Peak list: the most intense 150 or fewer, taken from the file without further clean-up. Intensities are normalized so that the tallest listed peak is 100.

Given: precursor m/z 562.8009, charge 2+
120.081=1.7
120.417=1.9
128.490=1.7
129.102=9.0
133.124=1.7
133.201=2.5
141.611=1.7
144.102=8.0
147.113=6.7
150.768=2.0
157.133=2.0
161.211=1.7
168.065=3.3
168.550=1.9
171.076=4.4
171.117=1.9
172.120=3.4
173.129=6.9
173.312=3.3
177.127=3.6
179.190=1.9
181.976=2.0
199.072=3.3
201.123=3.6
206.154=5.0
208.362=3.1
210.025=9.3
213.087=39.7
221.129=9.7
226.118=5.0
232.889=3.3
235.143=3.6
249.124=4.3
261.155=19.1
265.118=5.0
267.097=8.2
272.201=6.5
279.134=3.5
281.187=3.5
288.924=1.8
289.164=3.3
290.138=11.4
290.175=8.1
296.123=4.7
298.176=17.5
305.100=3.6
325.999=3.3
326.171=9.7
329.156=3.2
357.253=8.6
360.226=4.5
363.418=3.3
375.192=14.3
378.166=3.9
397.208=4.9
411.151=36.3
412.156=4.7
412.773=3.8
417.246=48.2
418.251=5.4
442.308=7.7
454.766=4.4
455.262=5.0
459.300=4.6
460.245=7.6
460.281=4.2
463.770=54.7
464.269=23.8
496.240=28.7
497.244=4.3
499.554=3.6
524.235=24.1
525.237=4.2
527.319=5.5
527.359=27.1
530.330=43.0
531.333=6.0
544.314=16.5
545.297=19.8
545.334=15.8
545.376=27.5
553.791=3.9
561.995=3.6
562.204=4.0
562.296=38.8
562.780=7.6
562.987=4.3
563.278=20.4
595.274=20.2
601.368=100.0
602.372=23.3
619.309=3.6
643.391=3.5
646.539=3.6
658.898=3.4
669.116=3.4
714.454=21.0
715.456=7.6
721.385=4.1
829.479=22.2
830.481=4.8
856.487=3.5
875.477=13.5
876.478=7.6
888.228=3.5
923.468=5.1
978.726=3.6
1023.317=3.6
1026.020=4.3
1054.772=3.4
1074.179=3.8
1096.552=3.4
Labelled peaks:
y6	601.368
y9 2+	463.770
y4	417.246
y5	530.330
int(PD)	213.087
b4	411.151
a5	496.240
b5	524.235
y9 2+ iso1	464.269
y6 iso1	602.372
y8	829.479
y7	714.454
b6	595.274
y2	261.155
int(PDI)	326.171
y1-H2O	129.102
y7 iso1	715.456
y1	147.113
y5 iso1	531.333
y4 iso1	418.251
y9-NH3 2+	455.262
int(PDIA)	397.208
y8 iso1	830.481
b3	296.123
b4 iso1	412.156
y3	360.226
a2	171.076
y9-H2O 2+	454.766
a5 iso1	497.244
b5 iso1	525.237
p-H2O 2+	553.791
b2	199.072
ID: [Gln->pyro-Glu]-QSPDIALGVNK
Match probability: 0.99
Modifications: cyclisation to pyroglutamate on the N-terminus; Calculated mass: 1123.5873 Da; Mass error: -0.1 ppm; Explained intensity: 54%; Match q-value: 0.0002; Precursor neutral mass: 1123.587 Da

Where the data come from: Sample origin: Dehalococcoides mccartyi CBDB1. Sample conditions: strain: CBDB1; material: cells; medium: carbonate-buffered synthetic medium with acetate, hydrogen and 1,2,3-trichlorobenzene. Proteolytic enzyme: trypsin.